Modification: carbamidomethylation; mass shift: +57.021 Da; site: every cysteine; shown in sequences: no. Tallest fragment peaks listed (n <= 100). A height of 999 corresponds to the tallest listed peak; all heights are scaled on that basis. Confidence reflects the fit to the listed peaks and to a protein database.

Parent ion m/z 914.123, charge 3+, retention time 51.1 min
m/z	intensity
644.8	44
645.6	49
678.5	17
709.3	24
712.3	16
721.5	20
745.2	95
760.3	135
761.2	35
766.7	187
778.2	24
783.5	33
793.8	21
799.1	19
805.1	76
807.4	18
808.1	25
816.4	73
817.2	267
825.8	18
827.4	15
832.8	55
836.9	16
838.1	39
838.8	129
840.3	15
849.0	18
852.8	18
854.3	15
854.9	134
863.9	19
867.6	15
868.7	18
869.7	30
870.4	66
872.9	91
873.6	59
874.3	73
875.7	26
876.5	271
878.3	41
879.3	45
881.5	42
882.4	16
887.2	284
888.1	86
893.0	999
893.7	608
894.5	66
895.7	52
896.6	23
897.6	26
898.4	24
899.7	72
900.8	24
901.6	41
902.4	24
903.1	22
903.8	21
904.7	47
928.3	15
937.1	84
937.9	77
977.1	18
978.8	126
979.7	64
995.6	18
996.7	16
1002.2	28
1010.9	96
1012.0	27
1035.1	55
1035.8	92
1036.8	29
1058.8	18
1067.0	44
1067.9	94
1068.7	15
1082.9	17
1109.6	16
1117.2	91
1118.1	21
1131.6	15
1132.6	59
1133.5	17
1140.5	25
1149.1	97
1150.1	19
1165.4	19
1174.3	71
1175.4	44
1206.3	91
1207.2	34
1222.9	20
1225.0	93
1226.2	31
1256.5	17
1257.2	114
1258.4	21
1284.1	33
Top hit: DLTDYLM[+15.9949]KILTERGYSFTTTAER
Est. probability: 99%
Chemical formula: C120H190N30O41S
Share of listed intensity explained: 10%
Cleavages seen: 6 of 22
Residues the ladder does not order: D1-T3, Y5-L6, I9-R13, G14-R23
Ions assigned: y(13)^2 or y(19)-18^3 (760.3); y(19)^2 (1149.1); y(17)^2 (1010.9); y(15)^2 (872.9); y(20)^2 (1206.3); y(16)^2 (937.1); y(10) (1132.6); y(10) isotope (1133.5)

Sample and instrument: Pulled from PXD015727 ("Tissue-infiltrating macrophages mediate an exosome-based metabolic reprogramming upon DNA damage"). This one is from Mus musculus. The sample: run type: fraction series; material: bone marrow-derived macrophage conditioned medium; medium: serum-free medium; time: 24 hours culture; extract: SDS-PAGE gel slices, in-gel trypsin digest. The proteins had been digested by trypsin. Data acquired on LTQ Orbitrap. Low-resolution MS/MS; allow 0.5 m/z on fragment masses.